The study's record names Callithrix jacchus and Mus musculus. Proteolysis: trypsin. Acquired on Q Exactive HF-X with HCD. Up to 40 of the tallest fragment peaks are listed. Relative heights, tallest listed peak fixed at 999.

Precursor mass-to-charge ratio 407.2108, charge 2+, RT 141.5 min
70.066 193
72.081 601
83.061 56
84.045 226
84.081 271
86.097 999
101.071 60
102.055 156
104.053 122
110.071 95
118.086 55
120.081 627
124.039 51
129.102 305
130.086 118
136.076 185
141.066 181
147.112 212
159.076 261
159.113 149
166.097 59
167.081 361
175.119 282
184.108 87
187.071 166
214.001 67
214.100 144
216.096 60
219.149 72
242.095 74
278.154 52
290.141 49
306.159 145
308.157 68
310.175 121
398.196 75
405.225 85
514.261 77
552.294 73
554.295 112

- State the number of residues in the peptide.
  Its length is 7 residues.

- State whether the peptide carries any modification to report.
  No, none.

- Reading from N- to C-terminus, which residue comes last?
  Residue: lysine (K).

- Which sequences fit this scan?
  GELGFYK
Confidence in the match: 90%
Not ruled out: nothing close

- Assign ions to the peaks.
  86.097 -> L/I immonium, 120.081 -> F immonium, 129.102 -> y1-18, 84.081 -> K-17 immonium, 159.076 -> a2, 84.045 -> E-18 immonium, 147.112 -> y1, 136.076 -> Y immonium, 187.071 -> b2, 102.055 -> E immonium, 310.175 -> y2, 130.086 -> y1-17, 514.261 -> y4

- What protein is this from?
  Spectrin beta chain (SPTBN4, A0A8I3W703, Callithrix jacchus), residues 2447 to 2453; it is shared, with other genes numbering 2.